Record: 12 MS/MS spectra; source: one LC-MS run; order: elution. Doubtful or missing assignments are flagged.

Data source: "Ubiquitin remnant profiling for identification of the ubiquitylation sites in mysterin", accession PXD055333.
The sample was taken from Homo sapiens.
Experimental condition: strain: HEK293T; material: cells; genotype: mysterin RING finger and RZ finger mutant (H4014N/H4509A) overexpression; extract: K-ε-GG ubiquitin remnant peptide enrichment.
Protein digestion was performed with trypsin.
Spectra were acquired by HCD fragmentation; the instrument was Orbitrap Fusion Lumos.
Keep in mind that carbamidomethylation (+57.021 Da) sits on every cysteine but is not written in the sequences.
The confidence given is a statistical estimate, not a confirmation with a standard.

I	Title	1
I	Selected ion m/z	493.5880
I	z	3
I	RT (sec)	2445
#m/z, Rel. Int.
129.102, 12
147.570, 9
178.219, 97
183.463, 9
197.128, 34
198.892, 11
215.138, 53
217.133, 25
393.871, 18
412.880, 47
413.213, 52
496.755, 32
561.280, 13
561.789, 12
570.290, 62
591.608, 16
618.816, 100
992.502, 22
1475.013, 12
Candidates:
1. ELPFGDKDTK[+114.0429]SK (confidence 45%)
2. ELPFGDK[+114.0429]DTKSK (confidence 35%)
3. ELPFGDKDTKSK[+114.0429] (confidence 5%)
Fragment matches for the leading candidate:
992.502 → y8
496.755 → y8++
570.290 → y9++
618.816 → y10++
412.880 → y10+++
129.102 → y1-H2O
561.280 → y9-H2O++
215.138 → a2
413.213 → y10+++ isotope

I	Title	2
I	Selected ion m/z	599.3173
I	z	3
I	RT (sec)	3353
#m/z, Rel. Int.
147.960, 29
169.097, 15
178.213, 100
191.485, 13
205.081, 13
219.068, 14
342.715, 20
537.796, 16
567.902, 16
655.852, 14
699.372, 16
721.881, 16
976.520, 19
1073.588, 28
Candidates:
1. APSVPAAEPEYPK[+114.0429]GIR (confidence 90%)
Precursor mass error: +2.0 ppm
Intensity explained: 25%
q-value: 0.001
Fragment matches:
342.715 → y5++
976.520 → y7
1073.588 → y8
169.097 → b2

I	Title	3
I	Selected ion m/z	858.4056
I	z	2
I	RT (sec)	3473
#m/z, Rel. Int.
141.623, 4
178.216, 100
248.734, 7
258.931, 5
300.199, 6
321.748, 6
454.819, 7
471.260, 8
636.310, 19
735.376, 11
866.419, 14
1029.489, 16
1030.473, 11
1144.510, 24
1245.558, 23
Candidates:
1. IDK[+114.0429]TDYMVGSYGPR (confidence 90%)
Precursor mass error: -1.1 ppm
Intensity explained: 44%
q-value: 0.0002
Fragment matches:
636.310 → y6
735.376 → y7
866.419 → y8
1029.489 → y9
1144.510 → y10
1245.558 → y11
471.260 → b3

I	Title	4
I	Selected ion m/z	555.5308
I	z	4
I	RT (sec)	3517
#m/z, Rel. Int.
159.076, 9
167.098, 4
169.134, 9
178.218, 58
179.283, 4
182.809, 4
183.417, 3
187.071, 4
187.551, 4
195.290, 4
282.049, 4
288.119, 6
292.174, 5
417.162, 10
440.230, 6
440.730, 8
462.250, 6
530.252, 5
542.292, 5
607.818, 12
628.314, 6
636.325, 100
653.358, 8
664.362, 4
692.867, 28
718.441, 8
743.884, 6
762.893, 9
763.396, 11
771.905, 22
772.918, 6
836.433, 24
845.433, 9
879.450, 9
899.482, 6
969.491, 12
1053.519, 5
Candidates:
1. TGEEIFGTIGMRPNAK[+114.0429]NNR (confidence 99%)
Precursor mass error: +1.3 ppm
Intensity explained: 60%
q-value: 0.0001
Fragment matches:
542.292 → y8++
607.818 → y9++
636.325 → y10++
692.867 → y11++
462.250 → y11+++
771.905 → y13++
845.433 → y14++
159.076 → b2
288.119 → b3
417.162 → b4
530.252 → b5
628.314 → y4-NH3
762.893 → y13-H2O++
763.396 → y13-NH3++
836.433 → y14-H2O++
187.071 → internal GE

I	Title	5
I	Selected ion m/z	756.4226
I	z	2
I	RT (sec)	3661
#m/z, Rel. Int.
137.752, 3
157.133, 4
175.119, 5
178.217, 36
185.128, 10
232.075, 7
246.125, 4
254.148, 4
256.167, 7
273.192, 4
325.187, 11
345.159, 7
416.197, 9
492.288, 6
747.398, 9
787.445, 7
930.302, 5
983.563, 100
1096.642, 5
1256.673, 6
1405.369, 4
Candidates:
1. ALACIPVQELK[+114.0429]R (confidence 99%)
Precursor mass error: +1.1 ppm
Intensity explained: 73%
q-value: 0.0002
Fragment matches:
175.119 → y1
787.445 → y5
983.563 → y7
492.288 → y7++
1096.642 → y8
1256.673 → y9
185.128 → b2
256.167 → b3
416.197 → b4
157.133 → a2
232.075 → internal AC
325.187 → internal PVQ
345.159 → internal LAC

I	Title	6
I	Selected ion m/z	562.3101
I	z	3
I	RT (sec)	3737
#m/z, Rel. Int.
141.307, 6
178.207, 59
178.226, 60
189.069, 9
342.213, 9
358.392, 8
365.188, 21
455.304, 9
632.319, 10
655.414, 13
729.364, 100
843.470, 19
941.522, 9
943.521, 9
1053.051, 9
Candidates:
1. GMISLK[+114.0429]VIPNQQSR (confidence 90%)
Precursor mass error: -0.3 ppm
Intensity explained: 51%
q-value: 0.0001
Fragment matches:
632.319 → y5
729.364 → y6
365.188 → y6++
941.522 → y8
189.069 → b2
843.470 → b7
342.213 → internal K[+114.0429]V

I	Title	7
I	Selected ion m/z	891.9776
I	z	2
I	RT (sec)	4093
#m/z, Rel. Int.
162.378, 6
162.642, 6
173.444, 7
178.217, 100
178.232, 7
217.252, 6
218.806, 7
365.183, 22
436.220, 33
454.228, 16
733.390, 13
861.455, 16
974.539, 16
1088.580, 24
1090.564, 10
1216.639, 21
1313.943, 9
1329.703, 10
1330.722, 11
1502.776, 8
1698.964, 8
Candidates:
1. [-17.0265]-QVATALQNLQTK[+114.0429]TNR (confidence 90%)
Precursor mass error: +1.3 ppm
Intensity explained: 45%
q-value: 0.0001
Fragment matches:
733.390 → y5
861.455 → y6
974.539 → y7
1088.580 → y8
1216.639 → y9
454.228 → b5
365.183 → b4-H2O
436.220 → b5-H2O

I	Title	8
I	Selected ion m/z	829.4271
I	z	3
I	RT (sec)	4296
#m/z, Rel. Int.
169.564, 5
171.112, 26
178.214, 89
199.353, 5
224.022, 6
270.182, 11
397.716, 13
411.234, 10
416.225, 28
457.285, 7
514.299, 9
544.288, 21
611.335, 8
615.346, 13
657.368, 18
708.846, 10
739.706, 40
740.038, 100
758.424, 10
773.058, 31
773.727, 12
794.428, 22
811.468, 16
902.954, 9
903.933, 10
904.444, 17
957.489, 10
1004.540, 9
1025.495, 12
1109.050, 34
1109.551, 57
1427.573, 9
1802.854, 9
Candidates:
1. AVVPAK[+114.0429]YLDEDTIYHLQPSGR (confidence 90%)
Precursor mass error: -0.3 ppm
Intensity explained: 60%
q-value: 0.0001
Fragment matches:
416.225 → y4
544.288 → y5
657.368 → y6
794.428 → y7
397.716 → y7++
957.489 → y8
903.933 → y15++
1109.050 → y18++
739.706 → y18+++
171.112 → b2
270.182 → b3
708.846 → b12++
411.234 → internal PAK[+114.0429]
740.038 → y18+++ isotope
1109.551 → y18++ isotope

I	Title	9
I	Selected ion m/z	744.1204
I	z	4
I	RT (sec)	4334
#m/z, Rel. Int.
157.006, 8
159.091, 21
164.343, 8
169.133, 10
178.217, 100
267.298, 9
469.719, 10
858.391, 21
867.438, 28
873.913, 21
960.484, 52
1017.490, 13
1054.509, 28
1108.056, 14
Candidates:
1. FVIHCNSPVWGADK[+114.0429]CEELLEKTVK (confidence 30%)
2. FVIHCNSPVWGADKCEELLEK[+114.0429]TVK (confidence 25%)
3. FVIHCNSPVWGADKCEELLEKTVK[+114.0429] (confidence 5%)
Fragment matches for the leading candidate:
867.438 → y14++
960.484 → y15++
858.391 → b7
1054.509 → b9
469.719 → b8-NH3++
159.091 → W immonium

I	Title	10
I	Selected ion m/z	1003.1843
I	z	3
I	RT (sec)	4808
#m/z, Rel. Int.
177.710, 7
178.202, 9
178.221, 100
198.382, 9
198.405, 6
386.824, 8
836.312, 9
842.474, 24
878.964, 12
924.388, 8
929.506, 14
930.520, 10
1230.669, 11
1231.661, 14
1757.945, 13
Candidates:
1. NEQQLFYISQPGSSVVTSLSPGEAVK[+114.0429]K (confidence 55%)
Fragment matches:
842.474 → y7
929.506 → y8
1230.669 → y11
878.964 → y17++

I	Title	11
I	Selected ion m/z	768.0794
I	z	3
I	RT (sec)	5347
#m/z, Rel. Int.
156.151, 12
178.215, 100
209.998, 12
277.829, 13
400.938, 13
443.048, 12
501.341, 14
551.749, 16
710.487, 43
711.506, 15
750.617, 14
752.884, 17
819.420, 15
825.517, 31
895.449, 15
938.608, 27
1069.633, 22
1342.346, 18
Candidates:
1. QQK[+114.0429]YTQNDLMIDPLIVLR (confidence 60%)
Fragment matches:
710.487 → y6
825.517 → y7
938.608 → y8
1069.633 → y9
551.749 → b8-H2O++

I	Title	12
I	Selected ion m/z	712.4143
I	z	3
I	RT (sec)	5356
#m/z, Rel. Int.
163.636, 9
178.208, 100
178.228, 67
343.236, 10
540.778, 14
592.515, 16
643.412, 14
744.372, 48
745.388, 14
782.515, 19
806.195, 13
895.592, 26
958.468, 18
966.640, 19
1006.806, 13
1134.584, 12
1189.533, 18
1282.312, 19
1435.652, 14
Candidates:
1. AK[+114.0429]EMGLPVGTAAIAPIIAAVK (confidence 60%)
Fragment matches:
782.515 → y8
895.592 → y9
966.640 → y10
744.372 → b6
540.778 → b10-H2O++